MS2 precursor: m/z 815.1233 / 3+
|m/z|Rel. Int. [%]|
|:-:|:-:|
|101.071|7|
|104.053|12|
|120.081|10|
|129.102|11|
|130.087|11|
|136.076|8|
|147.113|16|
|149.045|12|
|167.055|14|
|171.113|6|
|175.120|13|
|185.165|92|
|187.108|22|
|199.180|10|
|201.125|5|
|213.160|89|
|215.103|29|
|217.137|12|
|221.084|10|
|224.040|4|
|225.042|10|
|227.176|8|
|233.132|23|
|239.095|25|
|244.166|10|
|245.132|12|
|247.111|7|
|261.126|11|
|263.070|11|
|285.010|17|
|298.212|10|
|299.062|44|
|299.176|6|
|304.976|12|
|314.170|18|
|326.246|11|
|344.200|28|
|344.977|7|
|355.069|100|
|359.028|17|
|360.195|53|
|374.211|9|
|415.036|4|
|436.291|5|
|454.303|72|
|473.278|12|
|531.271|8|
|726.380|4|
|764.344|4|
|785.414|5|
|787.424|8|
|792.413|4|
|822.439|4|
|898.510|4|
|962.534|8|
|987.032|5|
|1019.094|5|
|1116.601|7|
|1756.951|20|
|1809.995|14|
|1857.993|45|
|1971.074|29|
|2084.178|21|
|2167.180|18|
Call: LVM[+15.9949]LLTNAPSIRDVLLFPQMR (0.90)
Mods: oxidation on M3
Bonds covered: 7 of 20
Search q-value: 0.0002
Source protein: Lysine--tRNA ligase (lysS, P37477)
Protein positions: 477-497
Residues the ladder does not order: L1-V2, N7-F17, P18-M20
Peaks accounted for:
- 101.071: imm(Q)
- 104.053: imm(M)
- 120.081: imm(F)
- 175.120: y(1)
- 185.165: a(2)
- 213.160: b(2)
- 326.246: int(VLL)
- 360.195: b(3)
- 374.211: int(M[+15.9949]LL)
- 473.278: b(4)
- 531.271: y(4)
- 1756.951: y(15)
- 1857.993: y(16)
- 1971.074: y(17)
- 2084.178: y(18)

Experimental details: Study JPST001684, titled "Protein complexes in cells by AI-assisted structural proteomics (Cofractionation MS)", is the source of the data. Sample species: Bacillus subtilis subsp. subtilis str. 168. Protease for the digest: trypsin. Data acquired on Q Exactive.